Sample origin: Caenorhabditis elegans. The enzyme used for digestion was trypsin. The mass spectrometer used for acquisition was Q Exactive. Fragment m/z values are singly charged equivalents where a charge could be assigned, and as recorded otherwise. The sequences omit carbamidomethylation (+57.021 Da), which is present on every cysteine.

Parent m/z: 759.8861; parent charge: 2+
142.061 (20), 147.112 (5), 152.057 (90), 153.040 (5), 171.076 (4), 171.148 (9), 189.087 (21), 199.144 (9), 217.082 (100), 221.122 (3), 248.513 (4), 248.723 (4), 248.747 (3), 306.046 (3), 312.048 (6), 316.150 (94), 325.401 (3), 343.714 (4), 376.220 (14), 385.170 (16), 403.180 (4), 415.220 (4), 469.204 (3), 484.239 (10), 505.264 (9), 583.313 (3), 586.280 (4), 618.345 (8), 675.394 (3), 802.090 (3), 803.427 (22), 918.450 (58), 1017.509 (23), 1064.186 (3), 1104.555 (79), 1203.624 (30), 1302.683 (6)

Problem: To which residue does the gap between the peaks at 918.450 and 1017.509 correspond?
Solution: Delta = 99.059; match: valine (V) (residue mass 99.068).

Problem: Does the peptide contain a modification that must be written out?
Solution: No modifications to list.

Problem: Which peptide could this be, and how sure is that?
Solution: SEVVSVDGQLETQK (confidence 99%)

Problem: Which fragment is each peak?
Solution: 147.112 is y1, 171.148 is internal VV-CO, 189.087 is a2, 199.144 is internal VV, 217.082 is b2, 316.150 is b3, 376.220 is y3, 415.220 is b4, 484.239 is b5-H2O, 505.264 is y4, 583.313 is b6-H2O, 618.345 is y5, 803.427 is y7, 918.450 is y8, 1017.509 is y9, 1104.555 is y10, 1203.624 is y11, 1302.683 is y12

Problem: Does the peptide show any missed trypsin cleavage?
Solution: No.

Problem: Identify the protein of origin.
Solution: 2-oxoacid dehydrogenase acyltransferase catalytic domain-containing protein (dlat-2, O45279), residues 272 to 285.

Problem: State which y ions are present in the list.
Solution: y1, y3, y4, y5, y7, y8, y9, y10, y11 and y12.

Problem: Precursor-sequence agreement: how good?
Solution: From the calculated m/z, 759.8859, an error of +0.2 ppm follows.